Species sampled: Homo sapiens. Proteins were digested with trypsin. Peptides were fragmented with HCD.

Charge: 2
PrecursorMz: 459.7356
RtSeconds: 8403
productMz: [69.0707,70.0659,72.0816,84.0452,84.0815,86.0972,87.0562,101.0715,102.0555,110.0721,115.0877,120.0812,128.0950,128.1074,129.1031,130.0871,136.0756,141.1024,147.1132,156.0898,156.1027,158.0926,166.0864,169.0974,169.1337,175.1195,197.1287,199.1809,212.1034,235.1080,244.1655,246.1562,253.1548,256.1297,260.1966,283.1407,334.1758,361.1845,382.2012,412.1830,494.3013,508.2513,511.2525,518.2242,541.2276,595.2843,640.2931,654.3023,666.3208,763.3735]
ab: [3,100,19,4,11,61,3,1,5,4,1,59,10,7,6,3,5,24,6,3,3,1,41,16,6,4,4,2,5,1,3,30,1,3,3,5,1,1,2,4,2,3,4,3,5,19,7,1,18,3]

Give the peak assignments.
y1 +R at 175.1195, y2 +A at 246.1562, y3 +D at 361.1845, y4 +F at 508.2513, y5 +S at 595.2843, y6 +A at 666.3208, y7 +P at 763.3735, b1 +(+42.01)-L at 156.1027, b2 +P at 253.1548, y1-NH3 at 158.0926, a1 at 128.1074, int(PA-CO) at 141.1024, int(PA) at 169.0974, int(SF) at 235.1080, int(PAS) at 256.1297, int(PASFD) at 518.2242, imm P at 70.0659, imm L/I at 86.0972, imm F at 120.0812

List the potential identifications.
(+42.01)-LPASFDAR [90%]

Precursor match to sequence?
Error in ppm: -4.4 (calculated m/z 459.7376).

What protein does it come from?
Cathepsin B (CTSB, P07858), residues 80 to 87.

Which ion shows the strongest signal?
The peak at m/z 70.0659 belongs to imm P, i.e. the immonium ion of proline.

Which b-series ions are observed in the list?
b1 and b2.